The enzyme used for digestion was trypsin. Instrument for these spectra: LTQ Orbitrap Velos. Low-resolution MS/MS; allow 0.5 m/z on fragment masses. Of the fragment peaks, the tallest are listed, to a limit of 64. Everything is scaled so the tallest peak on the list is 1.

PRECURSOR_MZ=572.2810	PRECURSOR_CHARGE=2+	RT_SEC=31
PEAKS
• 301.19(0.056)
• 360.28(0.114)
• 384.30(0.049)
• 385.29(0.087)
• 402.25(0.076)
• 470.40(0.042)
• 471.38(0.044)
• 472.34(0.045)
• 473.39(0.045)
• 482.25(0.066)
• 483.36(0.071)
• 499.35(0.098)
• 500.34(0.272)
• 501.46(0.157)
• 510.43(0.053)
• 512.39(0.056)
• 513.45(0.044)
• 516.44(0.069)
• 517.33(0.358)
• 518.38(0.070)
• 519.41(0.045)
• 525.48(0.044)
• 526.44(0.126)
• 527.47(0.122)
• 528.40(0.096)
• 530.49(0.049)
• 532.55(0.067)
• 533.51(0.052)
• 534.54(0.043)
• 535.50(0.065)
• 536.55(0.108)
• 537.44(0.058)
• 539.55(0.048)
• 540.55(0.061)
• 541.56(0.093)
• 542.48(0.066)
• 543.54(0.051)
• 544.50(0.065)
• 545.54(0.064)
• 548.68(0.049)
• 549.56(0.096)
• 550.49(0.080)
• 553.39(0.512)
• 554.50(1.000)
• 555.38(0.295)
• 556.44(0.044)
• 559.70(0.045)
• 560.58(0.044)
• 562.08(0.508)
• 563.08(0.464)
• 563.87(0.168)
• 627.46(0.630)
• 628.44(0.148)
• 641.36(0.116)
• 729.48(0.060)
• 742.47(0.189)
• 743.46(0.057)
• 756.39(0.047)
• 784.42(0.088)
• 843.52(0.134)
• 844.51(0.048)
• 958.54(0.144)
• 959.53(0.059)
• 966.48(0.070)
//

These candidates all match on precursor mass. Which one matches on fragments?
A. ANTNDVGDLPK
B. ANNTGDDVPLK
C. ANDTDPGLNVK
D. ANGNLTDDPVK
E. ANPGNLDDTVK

It is C, ANDTDPGLNVK. Matches (b and y ions) = 6 for A, 4 for B, 12 for C, 3 for D and 3 for E.

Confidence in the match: almost certain, 99%
Assigned peaks: y3 360.28 | y4 473.39 | y6 627.46 | y7 742.47 | y8 843.52 | y9 958.54 | b3 301.19 | b4 402.25 | b5 517.33 | b8 784.42 | y5-H2O 512.39 | b4-H2O 384.30 | b4-NH3 385.29 | a8 756.39 | b5 iso1 518.38 | y6 iso1 628.44 | y7 iso1 743.46 | y8 iso1 844.51 | y9 iso1 959.53